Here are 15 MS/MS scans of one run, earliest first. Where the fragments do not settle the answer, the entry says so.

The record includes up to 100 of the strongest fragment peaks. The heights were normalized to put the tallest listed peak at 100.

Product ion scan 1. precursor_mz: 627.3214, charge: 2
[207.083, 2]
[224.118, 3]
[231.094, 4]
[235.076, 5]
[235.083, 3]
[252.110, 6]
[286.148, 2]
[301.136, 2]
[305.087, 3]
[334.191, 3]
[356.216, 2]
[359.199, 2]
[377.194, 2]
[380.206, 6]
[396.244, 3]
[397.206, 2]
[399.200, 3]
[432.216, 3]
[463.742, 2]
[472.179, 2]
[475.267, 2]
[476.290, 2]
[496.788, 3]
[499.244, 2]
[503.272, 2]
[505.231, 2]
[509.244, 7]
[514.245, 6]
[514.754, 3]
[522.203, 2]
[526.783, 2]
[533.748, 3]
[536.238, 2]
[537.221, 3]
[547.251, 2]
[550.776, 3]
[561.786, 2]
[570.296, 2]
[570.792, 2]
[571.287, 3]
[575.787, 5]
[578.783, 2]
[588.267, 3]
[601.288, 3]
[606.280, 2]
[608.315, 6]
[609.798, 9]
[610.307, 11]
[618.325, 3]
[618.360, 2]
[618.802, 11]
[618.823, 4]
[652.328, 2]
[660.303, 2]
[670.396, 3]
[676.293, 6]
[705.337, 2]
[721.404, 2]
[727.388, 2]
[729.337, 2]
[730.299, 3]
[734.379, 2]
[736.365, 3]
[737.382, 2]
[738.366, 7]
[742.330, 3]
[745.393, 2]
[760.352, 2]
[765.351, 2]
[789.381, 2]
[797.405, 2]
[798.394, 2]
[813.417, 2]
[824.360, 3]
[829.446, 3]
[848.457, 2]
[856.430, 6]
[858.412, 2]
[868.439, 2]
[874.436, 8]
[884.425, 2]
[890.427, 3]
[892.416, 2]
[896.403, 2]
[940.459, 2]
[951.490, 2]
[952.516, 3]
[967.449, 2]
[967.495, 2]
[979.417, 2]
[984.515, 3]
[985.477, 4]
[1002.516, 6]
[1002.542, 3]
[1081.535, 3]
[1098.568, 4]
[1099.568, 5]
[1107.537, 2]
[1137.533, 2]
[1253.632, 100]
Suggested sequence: NHKEVFTEIH - secure
Modifications: none; Monoisotopic mass: 1252.6200 Da; From protein: Methionine-gamma-lyase (SAMN05444388_106131, A0A1M5Q035); Measured neutral mass: 1252.628 Da
Ion assignments: 224.118 (a_2); 235.083 (b_2-NH3); 252.110 (b_2); 380.206 (b_3); 499.244 (y_4); 509.244 (b_4); 561.786 (y_9-NH3++); 570.296 (y_9++); 608.315 (b_5); 618.802 (prec-NH3++); 727.388 (y_6-H2O); 737.382 (b_6-H2O); 738.366 (b_6-NH3); 745.393 (y_6); 856.430 (b_7); 874.436 (y_7); 967.449 (b_8-H2O); 984.515 (y_8-H2O); 985.477 (b_8); 1002.516 (y_8); 1081.535 (b_9-NH3); 1098.568 (b_9); 1099.568 (b_9 13C); 1253.632 (prec)

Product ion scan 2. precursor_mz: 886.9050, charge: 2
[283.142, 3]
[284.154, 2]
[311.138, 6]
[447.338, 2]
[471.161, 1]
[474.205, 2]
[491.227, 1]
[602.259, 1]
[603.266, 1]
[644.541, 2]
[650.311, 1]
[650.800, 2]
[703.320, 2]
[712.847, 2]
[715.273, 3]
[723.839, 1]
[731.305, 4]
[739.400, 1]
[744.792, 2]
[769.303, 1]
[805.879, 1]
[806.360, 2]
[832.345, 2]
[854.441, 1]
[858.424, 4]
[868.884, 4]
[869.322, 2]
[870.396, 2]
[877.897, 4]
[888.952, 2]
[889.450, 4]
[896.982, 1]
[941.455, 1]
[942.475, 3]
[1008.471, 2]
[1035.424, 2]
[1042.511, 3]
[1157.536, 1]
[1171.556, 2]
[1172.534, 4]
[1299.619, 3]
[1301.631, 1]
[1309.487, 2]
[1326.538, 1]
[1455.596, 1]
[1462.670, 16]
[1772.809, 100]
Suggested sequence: YFYQETSDYETAKK - secure
Modifications: none; Monoisotopic mass: 1771.7941 Da; From protein: N-acetylmuramoyl-L-alanine amidase (SAMN05444388_10255, A0A1M6XRN2); Measured neutral mass: 1771.795 Da
Ion assignments: 283.142 (a_2); 311.138 (b_2); 474.205 (b_3); 602.259 (b_4); 650.311 (y_11++); 731.305 (b_5); 739.400 (y_6); 832.345 (b_6); 854.441 (y_7); 877.897 (prec-H2O++); 941.455 (y_8); 1042.511 (y_9); 1171.556 (y_10); 1299.619 (y_11); 1309.487 (b_10-NH3); 1326.538 (b_10); 1462.670 (y_12); 1772.809 (prec)

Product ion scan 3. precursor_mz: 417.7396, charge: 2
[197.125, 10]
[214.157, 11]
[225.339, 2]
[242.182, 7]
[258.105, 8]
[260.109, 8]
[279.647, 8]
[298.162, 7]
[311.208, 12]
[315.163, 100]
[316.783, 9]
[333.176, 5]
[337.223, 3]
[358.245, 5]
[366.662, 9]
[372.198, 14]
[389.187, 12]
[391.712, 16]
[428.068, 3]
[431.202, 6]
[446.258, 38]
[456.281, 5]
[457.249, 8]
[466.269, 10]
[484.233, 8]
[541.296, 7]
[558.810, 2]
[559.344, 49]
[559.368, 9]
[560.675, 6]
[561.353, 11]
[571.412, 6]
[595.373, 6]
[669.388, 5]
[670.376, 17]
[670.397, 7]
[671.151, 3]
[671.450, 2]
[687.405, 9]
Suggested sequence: FQLIEGK - probable
Modifications: none; Monoisotopic mass: 833.4647 Da; Measured neutral mass: 833.465 Da
Ion assignments: 315.163 (y_3-H2O); 333.176 (y_3); 372.198 (b_3-NH3); 446.258 (y_4); 559.344 (y_5); 669.388 (y_6-H2O); 670.376 (y_6-NH3); 687.405 (y_6)

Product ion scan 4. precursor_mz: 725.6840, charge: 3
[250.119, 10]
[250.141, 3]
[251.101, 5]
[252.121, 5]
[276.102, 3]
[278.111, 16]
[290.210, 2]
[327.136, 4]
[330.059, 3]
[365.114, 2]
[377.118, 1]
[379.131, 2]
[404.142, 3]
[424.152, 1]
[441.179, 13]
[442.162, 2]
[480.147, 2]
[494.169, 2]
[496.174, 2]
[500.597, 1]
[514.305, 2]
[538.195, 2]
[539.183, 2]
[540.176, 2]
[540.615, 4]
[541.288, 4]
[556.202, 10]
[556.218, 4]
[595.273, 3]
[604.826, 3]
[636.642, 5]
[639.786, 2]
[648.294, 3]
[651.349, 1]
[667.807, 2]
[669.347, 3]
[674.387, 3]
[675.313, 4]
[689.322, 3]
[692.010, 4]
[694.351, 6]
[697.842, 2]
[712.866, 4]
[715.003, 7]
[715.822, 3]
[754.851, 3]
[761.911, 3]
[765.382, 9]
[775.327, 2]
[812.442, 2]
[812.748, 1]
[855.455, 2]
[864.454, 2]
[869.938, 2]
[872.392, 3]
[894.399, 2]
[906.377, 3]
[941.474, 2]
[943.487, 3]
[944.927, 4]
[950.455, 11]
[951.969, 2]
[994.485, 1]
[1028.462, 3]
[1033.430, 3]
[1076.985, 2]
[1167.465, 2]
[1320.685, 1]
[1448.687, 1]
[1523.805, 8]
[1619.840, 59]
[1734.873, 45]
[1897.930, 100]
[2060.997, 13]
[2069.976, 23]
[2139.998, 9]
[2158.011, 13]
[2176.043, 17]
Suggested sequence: NYYDPVSETNKVAYQDLR - probable
Modifications: none; Monoisotopic mass: 2174.0280 Da; From protein: Outer membrane insertion C-terminal signal (SAMN05444388_101865, A0A1M5HI02); Measured neutral mass: 2174.030 Da
Ion assignments: 250.119 (a_2); 278.111 (b_2); 327.136 (int(YY)); 424.152 (b_3-NH3); 441.179 (b_3); 442.162 (int(YYD)); 538.195 (b_4-H2O); 539.183 (b_4-NH3); 556.202 (b_4); 694.351 (y_5); 761.911 (y_13++); 765.382 (y_6); 864.454 (y_7); 1619.840 (y_14); 1734.873 (y_15); 1897.930 (y_16); 2060.997 (y_17)

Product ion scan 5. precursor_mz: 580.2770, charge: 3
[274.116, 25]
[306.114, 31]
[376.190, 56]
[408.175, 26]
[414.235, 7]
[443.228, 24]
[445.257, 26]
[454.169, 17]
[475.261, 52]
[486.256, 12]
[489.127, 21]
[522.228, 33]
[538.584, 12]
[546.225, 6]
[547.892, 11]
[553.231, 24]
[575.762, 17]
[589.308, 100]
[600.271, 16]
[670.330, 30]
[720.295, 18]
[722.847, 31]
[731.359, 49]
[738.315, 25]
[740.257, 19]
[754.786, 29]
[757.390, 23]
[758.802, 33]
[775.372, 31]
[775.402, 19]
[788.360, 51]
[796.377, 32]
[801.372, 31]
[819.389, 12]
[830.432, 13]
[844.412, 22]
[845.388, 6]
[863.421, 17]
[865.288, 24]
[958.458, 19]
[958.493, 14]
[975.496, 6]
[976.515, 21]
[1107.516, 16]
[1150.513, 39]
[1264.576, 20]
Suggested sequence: FMANHYLSWNVSNR - probable
Modifications: none; Monoisotopic mass: 1737.8046 Da; From protein: Protein involved in gliding motility RemB (SAMN05444388_101257, A0A1M5G520); Measured neutral mass: 1737.809 Da
Ion assignments: 376.190 (y_3); 475.261 (y_4); 575.762 (b_9++); 589.308 (y_5); 775.372 (y_6); 796.377 (y_13++); 844.412 (y_7-H2O); 845.388 (y_7-NH3); 958.458 (y_8-NH3); 975.496 (y_8); 1150.513 (b_9); 1264.576 (b_10)

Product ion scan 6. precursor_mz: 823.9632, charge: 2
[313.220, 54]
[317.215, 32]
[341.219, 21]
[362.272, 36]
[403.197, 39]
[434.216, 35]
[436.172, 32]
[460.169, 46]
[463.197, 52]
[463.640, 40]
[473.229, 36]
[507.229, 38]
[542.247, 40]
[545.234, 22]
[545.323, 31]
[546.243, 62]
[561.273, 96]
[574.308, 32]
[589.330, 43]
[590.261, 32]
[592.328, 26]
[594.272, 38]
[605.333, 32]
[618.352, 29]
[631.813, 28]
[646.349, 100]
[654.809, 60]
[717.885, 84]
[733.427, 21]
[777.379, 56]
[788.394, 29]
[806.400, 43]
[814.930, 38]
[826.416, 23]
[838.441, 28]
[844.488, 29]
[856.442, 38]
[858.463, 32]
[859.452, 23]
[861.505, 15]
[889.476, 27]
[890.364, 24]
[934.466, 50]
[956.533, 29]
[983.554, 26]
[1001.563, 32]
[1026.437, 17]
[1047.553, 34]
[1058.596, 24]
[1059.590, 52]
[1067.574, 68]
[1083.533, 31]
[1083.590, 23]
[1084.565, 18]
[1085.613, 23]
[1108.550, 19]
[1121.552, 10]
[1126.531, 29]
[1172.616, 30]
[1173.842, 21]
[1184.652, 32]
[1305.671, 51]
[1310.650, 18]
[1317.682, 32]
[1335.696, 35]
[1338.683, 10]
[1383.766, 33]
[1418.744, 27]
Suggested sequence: IVVYNGLTNGDAIAVK - probable
Modifications: none; Monoisotopic mass: 1645.9039 Da; From protein: RND family efflux transporter, MFP subunit (SAMN05444388_11473, A0A1M5UNT3); Measured neutral mass: 1645.912 Da
Ion assignments: 317.215 (y_3); 589.330 (b_5); 646.349 (b_6); 717.885 (y_14++); 956.533 (b_9-H2O); 983.554 (y_10-H2O); 1001.563 (y_10); 1058.596 (y_11); 1172.616 (y_12); 1317.682 (y_13-H2O); 1335.696 (y_13)

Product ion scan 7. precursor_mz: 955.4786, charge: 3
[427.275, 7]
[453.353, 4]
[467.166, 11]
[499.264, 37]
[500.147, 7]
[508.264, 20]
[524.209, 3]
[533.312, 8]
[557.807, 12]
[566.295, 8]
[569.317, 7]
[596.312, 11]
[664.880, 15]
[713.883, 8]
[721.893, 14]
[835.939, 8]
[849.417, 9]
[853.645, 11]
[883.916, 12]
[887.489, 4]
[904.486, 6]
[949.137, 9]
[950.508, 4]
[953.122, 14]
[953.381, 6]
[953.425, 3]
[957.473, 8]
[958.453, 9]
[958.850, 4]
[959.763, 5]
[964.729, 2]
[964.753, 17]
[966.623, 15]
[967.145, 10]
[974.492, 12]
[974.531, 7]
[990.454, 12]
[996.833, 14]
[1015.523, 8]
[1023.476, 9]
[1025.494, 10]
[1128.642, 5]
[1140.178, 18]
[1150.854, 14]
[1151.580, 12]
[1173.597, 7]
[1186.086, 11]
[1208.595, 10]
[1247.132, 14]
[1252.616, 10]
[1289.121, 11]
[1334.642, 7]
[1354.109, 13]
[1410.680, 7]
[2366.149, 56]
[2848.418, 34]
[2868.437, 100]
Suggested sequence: RLNDPKYQISNLDLNGDDQVDYLR - probable
Modifications: none; Monoisotopic mass: 2863.4100 Da; Measured neutral mass: 2863.414 Da
Ion assignments: 499.264 (b_4); 508.264 (b_8++); 533.312 (int(KYQI)); 566.295 (y_4); 596.312 (b_5); 721.893 (b_12++); 835.939 (b_14++); 887.489 (b_7); 1015.523 (b_8); 1023.476 (y_8); 1289.121 (b_22++); 2366.149 (y_20)

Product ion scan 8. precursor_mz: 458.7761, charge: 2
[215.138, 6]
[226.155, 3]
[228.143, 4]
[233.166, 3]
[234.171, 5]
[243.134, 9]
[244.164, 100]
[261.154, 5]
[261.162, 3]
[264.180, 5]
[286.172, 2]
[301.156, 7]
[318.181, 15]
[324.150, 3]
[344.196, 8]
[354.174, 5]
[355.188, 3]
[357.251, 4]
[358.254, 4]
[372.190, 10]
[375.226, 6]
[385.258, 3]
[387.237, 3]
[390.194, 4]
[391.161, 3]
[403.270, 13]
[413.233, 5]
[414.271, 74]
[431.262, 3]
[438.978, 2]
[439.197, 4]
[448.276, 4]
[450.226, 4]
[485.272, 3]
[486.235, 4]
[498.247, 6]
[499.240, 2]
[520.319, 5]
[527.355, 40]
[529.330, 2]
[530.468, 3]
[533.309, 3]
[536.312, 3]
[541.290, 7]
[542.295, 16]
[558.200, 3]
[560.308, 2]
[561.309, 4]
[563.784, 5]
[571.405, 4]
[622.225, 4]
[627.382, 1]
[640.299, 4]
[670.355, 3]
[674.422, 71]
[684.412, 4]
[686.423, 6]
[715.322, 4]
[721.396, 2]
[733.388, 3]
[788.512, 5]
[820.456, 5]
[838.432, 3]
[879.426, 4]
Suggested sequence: ELFIGIPK - probable
Modifications: none; Monoisotopic mass: 915.5430 Da; Measured neutral mass: 915.538 Da
Ion assignments: 215.138 (a_2); 226.155 (y_2-H2O); 233.166 (int(LF-CO)); 243.134 (b_2); 244.164 (y_2); 261.162 (int(LF)); 264.180 (y_5++); 318.181 (int(FIG)); 357.251 (y_3); 372.190 (b_3-H2O); 414.271 (y_4); 431.262 (int(LFIG)); 485.272 (b_4-H2O); 527.355 (y_5); 542.295 (b_5-H2O); 560.308 (b_5); 674.422 (y_6)

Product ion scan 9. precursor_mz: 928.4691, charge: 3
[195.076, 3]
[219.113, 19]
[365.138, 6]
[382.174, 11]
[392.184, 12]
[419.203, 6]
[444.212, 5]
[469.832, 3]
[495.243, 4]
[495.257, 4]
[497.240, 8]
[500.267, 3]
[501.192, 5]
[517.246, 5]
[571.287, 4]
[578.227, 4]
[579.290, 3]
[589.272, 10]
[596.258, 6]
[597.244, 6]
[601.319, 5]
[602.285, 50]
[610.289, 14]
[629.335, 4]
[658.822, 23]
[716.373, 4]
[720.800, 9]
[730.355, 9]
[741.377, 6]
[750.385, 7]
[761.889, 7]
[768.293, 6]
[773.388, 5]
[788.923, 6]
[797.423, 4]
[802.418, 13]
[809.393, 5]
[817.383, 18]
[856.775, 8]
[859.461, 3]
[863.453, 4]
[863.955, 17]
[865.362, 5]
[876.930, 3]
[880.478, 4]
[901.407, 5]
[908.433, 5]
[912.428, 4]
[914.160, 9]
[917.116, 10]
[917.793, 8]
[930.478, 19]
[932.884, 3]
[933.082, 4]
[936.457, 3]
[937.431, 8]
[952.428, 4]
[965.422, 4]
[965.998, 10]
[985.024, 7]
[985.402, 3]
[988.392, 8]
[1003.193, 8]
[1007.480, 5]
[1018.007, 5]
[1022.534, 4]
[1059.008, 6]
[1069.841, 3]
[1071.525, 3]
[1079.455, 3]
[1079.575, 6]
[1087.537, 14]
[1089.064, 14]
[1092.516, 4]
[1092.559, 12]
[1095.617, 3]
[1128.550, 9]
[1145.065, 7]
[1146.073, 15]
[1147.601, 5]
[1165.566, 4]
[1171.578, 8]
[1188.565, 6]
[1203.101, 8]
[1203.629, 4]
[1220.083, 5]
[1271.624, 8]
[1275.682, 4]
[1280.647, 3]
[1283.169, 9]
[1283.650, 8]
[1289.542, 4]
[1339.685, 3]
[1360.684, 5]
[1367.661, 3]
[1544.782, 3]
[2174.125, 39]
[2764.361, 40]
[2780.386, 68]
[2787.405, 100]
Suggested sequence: AFYLDPEKYLVQKEEISQPSENR - secure
Modifications: none; Monoisotopic mass: 2782.3814 Da; From protein: DUF4292 domain-containing protein (SAMN05444388_101880, A0A1M5HJ96); Measured neutral mass: 2782.385 Da
Ion assignments: 219.113 (b_2); 382.174 (b_3); 392.184 (int(YLD)); 495.257 (b_4); 602.285 (y_5); 610.289 (b_5); 658.822 (y_11++); 730.355 (y_6); 817.383 (y_7); 930.478 (y_8); 965.998 (y_16-NH3++); 1087.537 (y_18++); 1145.065 (y_19++); 1188.565 (y_10); 1283.169 (y_21++); 1339.685 (b_11); 2174.125 (y_18)

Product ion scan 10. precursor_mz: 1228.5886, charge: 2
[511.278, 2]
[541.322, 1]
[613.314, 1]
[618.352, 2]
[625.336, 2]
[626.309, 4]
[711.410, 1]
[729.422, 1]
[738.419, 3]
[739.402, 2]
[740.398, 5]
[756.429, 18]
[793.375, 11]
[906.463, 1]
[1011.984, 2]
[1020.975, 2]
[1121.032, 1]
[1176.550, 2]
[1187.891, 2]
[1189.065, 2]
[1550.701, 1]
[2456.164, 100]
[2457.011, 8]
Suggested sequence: SGATVLNIPDTTGYC(+57.02)LPEEYGAK - uncertain
Measured neutral mass: 2455.163 Da
Ion assignments: 511.278 (b_6-H2O); 625.336 (b_7-H2O); 626.309 (b_7-NH3); 738.419 (b_8-H2O); 739.402 (b_8-NH3); 756.429 (b_8); 793.375 (y_7); 906.463 (y_8); 1011.984 (y_18-H2O++); 1020.975 (y_18++); 1121.032 (y_20++); 1176.550 (y_22-NH3++); 1550.701 (b_15); 2456.164 (prec)

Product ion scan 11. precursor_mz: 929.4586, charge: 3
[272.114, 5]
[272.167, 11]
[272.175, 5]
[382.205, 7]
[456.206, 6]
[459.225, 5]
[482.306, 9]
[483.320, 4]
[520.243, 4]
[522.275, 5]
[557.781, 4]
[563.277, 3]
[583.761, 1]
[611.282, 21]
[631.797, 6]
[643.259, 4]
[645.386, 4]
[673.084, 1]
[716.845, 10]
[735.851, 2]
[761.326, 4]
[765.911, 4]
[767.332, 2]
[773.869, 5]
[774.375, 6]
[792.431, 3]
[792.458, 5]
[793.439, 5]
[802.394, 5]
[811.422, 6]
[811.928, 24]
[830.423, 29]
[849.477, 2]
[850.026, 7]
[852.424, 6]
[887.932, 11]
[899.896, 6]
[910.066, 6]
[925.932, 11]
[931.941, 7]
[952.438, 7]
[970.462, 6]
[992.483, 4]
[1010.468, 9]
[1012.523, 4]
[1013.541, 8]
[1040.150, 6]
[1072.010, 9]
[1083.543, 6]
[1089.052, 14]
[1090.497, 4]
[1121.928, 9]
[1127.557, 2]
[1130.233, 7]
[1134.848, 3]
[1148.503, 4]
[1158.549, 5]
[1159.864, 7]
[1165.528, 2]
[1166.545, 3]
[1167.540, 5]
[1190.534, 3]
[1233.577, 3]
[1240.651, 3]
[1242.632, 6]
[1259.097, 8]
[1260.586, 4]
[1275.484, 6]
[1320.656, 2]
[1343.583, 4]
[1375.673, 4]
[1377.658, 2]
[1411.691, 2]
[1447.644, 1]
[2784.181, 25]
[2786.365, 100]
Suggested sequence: YKGFDPGASNGAPIGGGIDYGFYPIPR - probable
Modifications: none; Monoisotopic mass: 2785.3500 Da; From protein: SusC-like TonB-dependent receptor (Fjoh_2431, A5FH56); Measured neutral mass: 2785.354 Da
Ion assignments: 272.175 (y_2); 482.306 (y_4); 611.282 (b_5); 631.797 (b_13++); 716.845 (b_15++); 773.869 (b_17++); 774.375 (b_17++ 13C); 792.431 (y_6); 811.422 (y_15++); 830.423 (b_18++); 849.477 (y_7); 887.932 (b_19++); 1012.523 (y_8); 1127.557 (y_9); 1148.503 (b_12-NH3); 1165.528 (b_12); 1240.651 (y_10); 1375.673 (b_14); 1411.691 (y_13); 2786.365 (prec)

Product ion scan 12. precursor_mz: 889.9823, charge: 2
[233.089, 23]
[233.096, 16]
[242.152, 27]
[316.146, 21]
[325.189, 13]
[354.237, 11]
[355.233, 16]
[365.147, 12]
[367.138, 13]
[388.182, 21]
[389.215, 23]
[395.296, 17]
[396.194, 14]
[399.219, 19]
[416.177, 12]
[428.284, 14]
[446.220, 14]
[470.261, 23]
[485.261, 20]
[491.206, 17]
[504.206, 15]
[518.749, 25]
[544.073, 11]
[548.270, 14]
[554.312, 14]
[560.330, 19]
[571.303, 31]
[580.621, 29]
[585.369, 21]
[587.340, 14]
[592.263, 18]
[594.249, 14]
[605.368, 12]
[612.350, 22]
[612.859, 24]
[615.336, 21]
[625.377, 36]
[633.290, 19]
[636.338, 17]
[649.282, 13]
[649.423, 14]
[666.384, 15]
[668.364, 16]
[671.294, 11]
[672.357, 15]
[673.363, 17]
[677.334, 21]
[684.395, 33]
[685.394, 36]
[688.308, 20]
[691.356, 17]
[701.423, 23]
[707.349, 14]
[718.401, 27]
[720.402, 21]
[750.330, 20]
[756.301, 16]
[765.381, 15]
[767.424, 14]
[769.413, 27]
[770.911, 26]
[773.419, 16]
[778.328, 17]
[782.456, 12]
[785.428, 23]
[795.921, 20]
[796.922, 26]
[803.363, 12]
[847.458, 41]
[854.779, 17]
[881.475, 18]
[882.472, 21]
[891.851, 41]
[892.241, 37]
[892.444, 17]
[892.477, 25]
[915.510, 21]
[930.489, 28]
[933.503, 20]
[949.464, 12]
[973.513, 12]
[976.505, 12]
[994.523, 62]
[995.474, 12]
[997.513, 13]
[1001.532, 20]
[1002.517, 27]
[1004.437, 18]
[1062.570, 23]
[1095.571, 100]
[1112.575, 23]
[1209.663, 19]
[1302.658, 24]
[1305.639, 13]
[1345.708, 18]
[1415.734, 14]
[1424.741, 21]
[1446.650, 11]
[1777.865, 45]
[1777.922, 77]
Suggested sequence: GIAITDLTFENGLISSK - secure
Modifications: none; Monoisotopic mass: 1777.9462 Da; From protein: Aldehyde oxidase (BKM63_20300, A0A1J7CFH1); Measured neutral mass: 1777.950 Da
Ion assignments: 242.152 (b_3); 355.233 (b_4); 571.303 (b_6); 587.340 (y_6-NH3); 666.384 (b_7-H2O); 684.395 (b_7); 718.401 (y_7); 767.424 (b_8-H2O); 769.413 (y_14++); 785.428 (b_8); 795.921 (y_15-H2O++); 847.458 (y_8); 881.475 (prec-NH3++); 976.505 (y_9-H2O); 994.523 (y_9); 1095.571 (y_10); 1345.708 (b_13); 1424.741 (y_13)
Probable second peptide in the scan: TMMIDWANDDVNLLK/2 at m/z 889.93, with 233.096 (b_2); 701.423 (y_6); 778.328 (b_6); 930.489 (y_8); 1001.532 (y_9)

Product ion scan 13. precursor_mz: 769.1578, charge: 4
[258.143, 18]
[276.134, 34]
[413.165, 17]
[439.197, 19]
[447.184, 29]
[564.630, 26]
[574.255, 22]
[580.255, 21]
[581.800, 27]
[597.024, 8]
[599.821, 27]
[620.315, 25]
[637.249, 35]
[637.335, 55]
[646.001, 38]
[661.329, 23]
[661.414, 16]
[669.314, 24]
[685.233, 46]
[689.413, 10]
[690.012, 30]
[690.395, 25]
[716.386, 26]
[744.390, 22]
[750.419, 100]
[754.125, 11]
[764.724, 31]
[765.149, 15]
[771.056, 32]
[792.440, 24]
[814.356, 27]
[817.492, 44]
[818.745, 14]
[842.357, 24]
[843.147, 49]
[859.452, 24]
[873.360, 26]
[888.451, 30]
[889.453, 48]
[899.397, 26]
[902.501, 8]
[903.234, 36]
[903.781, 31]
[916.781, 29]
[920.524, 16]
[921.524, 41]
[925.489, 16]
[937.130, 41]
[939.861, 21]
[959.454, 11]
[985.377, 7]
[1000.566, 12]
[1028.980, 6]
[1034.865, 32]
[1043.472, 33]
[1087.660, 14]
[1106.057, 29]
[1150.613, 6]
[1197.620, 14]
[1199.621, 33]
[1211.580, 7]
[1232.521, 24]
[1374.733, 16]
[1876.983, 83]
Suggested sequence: KNYAVIKPTVNSDFEAVYNGILTNFQK - probable
Modifications: none; Monoisotopic mass: 3072.5920 Da; Measured neutral mass: 3072.602 Da
Ion assignments: 258.143 (y_2-NH3); 620.315 (y_5-NH3); 637.335 (y_5); 750.419 (y_6); 817.492 (b_7); 889.453 (b_16++); 902.501 (y_8-H2O); 920.524 (y_8); 1106.057 (b_20++); 1197.620 (y_10); 1876.983 (b_17)

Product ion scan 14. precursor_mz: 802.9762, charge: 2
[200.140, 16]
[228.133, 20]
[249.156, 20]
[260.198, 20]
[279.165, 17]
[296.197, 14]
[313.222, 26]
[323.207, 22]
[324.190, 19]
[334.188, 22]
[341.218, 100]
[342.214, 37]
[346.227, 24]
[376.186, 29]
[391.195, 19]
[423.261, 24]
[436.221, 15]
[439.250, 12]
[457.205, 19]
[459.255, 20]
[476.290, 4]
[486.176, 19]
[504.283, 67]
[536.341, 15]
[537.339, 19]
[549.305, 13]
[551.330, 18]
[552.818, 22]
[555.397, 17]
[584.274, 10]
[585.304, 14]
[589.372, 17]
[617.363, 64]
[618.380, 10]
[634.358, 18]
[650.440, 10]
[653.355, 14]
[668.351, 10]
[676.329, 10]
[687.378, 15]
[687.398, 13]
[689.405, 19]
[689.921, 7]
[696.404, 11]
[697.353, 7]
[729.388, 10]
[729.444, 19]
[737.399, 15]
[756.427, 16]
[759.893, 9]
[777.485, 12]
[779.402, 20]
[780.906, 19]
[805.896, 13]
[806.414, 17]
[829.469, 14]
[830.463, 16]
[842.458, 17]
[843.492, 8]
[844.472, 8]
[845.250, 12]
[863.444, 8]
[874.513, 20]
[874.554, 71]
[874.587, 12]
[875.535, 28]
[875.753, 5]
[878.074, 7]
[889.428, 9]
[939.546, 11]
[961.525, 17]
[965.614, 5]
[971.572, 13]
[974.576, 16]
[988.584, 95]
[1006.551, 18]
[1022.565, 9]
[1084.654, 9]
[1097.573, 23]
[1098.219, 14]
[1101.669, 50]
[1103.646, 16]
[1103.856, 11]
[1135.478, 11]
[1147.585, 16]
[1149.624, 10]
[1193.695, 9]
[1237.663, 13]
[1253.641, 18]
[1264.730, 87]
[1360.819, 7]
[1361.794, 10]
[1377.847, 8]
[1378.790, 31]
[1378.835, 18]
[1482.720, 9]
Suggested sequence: NLIYINPQLLYLK - secure
Modifications: none; Monoisotopic mass: 1603.9338 Da; From protein: Surface antigen (SAMN05444388_103392, A0A1M5L9S1); Measured neutral mass: 1603.938 Da
Ion assignments: 200.140 (a_2); 228.133 (b_2); 260.198 (y_2); 313.222 (a_3); 323.207 (b_3-H2O); 324.190 (b_3-NH3); 341.218 (b_3); 391.195 (int(YIN)); 423.261 (y_3); 476.290 (a_4); 504.283 (b_4); 536.341 (y_4); 551.330 (y_9++); 589.372 (a_5); 617.363 (b_5); 689.405 (y_11++); 777.485 (y_6); 874.554 (y_7); 971.572 (y_8-NH3); 988.584 (y_8); 1084.654 (y_9-NH3); 1101.669 (y_9); 1264.730 (y_10)

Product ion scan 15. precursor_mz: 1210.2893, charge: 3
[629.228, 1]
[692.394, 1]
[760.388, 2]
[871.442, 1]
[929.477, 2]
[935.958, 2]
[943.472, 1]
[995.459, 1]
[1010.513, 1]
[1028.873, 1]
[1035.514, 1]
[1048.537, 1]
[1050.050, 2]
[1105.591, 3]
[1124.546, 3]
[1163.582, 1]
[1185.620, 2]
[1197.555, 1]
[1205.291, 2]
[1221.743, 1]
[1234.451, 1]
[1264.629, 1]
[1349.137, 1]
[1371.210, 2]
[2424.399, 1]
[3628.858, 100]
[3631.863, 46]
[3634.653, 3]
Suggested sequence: LQGTNAEIAKELIDNSGMPILSAVQFQEAADQVK - uncertain
Measured neutral mass: 3627.846 Da
Ion assignments: 760.388 (y_7); 929.477 (y_17-NH3++); 943.472 (b_18++); 1035.514 (y_9); 1048.537 (b_20++); 1124.546 (y_21++); 1163.582 (y_10); 1371.210 (b_26++); 3628.858 (prec)

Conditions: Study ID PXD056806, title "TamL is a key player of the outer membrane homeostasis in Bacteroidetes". Sample organism: Flavobacterium johnsoniae. Conditions of this sample: medium: CYE medium. Protein cleavage by trypsin. Mass spectrometer used: timsTOF Pro.